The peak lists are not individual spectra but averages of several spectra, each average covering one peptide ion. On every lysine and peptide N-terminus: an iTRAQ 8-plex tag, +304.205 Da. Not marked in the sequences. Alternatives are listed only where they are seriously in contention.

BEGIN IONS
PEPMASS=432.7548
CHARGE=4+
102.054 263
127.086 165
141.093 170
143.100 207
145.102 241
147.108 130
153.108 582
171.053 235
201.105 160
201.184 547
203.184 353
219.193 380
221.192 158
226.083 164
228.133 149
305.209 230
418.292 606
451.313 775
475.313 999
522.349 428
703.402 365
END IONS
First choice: IGPMLNEFAK
Probability: 99%
Calculated monoisotopic mass: 1726.9901 Da
Species: Arabidopsis thaliana
Order not shown by the fragments: P3-M4, L5-F8
Ions assigned:
- immonium E, 102.054
- int(LN), 228.133
- cleaved tag, 305.209
- b1, 418.292
- y1, 451.313
- b2, 475.313
- y2, 522.349
- b4, 703.402

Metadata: organism=Arabidopsis thaliana. Fragmented using HCD.